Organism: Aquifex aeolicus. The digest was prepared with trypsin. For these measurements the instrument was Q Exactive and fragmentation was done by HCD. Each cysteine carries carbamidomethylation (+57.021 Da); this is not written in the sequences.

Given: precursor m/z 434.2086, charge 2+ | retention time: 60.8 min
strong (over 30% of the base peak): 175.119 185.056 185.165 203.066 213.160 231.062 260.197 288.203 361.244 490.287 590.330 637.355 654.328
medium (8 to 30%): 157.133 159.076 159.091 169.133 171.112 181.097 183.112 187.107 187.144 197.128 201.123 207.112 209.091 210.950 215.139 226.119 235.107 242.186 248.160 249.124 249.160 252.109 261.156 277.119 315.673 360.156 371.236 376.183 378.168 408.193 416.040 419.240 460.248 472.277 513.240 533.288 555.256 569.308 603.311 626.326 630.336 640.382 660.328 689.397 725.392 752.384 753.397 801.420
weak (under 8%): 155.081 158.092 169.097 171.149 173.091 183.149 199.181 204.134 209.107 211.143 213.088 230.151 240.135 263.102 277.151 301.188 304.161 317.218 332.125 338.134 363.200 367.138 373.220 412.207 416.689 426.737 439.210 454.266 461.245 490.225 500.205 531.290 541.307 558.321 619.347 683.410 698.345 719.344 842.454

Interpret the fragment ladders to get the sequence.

Precursor neutral mass is 866.403 Da (m/z 434.2086, charge state 2+).

The y series goes from the C-terminus, and its starting value is water plus a proton (19.018):
y2 260.197: +241.179 = perhaps K + L/I (order unknown)
y3 361.244: +101.047 = T
y4 490.287: +129.043 = E
y5 637.355: +147.068 = F
y6 752.384: +115.029 = D
Delta (MH+ - last y): 115.03 = D

Sequence with mass gaps: DDFET<241.179>.

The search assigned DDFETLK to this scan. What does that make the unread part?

241.179 Da is LK, whose residues add up to 241.179.
Peptide mass: 866.402 Da (calculated).

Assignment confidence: 0.98
Identified fragments: 203.066 a2 | 231.062 b2 | 242.186 y2-H2O | 260.197 y2 | 360.156 int(FET-H2O) | 361.244 y3 | 378.168 int(FET) | 472.277 y4-H2O | 490.287 y4 | 619.347 y5-H2O | 637.355 y5 | 752.384 y6